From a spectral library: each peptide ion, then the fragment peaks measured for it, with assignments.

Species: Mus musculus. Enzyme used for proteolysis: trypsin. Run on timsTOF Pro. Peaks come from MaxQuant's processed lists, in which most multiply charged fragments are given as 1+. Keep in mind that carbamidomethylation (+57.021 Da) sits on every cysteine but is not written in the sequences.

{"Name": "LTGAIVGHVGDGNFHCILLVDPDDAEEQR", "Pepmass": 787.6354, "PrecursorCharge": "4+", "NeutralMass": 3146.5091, "peak_list": {"303.176": [3, "y2"], "328.113": [7, "int. DPD"], "343.197": [4, "b4"], "432.218": [10, "y3"], "441.262": 3, "443.134": 4, "456.280": [4, "b5"], "487.258": 5, "537.716": [5, "y9++"], "543.250": [3, "y4-H2O"], "555.346": [4, "b6"], "561.263": [14, "y4"], "612.316": 3, "632.300": [16, "y5"], "634.368": 3, "640.405": 4, "722.362": 3, "747.325": [30, "y6"], "749.423": [4, "b8"], "761.844": 3, "773.874": 3, "824.411": 4, "824.902": 4, "829.416": 5, "862.354": [25, "y7"], "872.342": 3, "901.417": 4, "959.404": [100, "y8"], "978.812": 3, "979.134": 3, "1010.561": 3, "1012.820": 3, "1038.520": 3, "1039.031": 5, "1043.519": 3, "1057.423": [3, "y9-NH3"], "1074.437": [26, "y9"], "1081.599": 16, "1151.513": 3, "1173.500": [3, "y10"], "1406.656": 5, "1421.631": 10, "1475.729": [4, "b15"], "1490.746": 4, "1519.757": 3, "1535.714": 12, "1607.776": [9, "a16"], "1618.800": 5, "1635.768": [29, "b16"], "1658.844": 4, "1721.848": 3, "1733.861": 4, "1748.854": [43, "b17"], "1760.887": 6, "1833.955": 10, "1843.935": [3, "b18-H2O"], "1861.941": [56, "b18"], "1947.021": [4, "a19"], "1975.013": [36, "b19"], "2033.875": 4, "2047.078": 3, "2074.080": [6, "b20"], "2189.121": [31, "b21"], "2587.290": [3, "b25"]}}
Certainty: 0.99

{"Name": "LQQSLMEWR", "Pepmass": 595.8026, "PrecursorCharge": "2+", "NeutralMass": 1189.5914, "peak_list": {"257.157": 3, "283.185": 4, "286.100": 4, "331.169": 11, "340.121": 4, "354.090": 3, "367.153": 3, "409.208": 4, "410.240": 3, "437.215": 3, "440.203": 4, "444.755": 3, "457.241": [5, "b4"], "462.239": 3, "467.260": 4, "470.229": 4, "490.242": [13, "y3"], "495.724": 3, "496.171": 3, "517.309": 11, "519.309": 9, "525.174": 3, "531.309": 3, "538.252": 6, "565.293": 4, "578.278": 4, "584.315": 7, "586.738": 4, "601.336": 4, "621.284": [16, "y4"], "623.278": 9, "623.974": 4, "630.399": 4, "631.397": 5, "632.394": 11, "689.321": 4, "699.300": 4, "706.370": 4, "713.400": 3, "734.353": 14, "735.368": 5, "762.348": 4, "776.361": 3, "804.379": [3, "y6-NH3"], "818.477": 20, "821.399": [38, "y6"], "831.373": 4, "931.438": [10, "y7-H2O"], "933.428": 10, "935.470": 4, "949.458": [100, "y7"], "960.488": 6, "987.011": 4, "1042.470": 7, "1044.453": 3, "1059.490": 9, "1060.495": [12, "y8-NH3"], "1061.480": 5, "1077.516": [3, "y8"], "1110.461": 3, "1189.476": 15, "1190.562": 28, "1308.740": 5, "1553.807": 7}}
Certainty: 0.99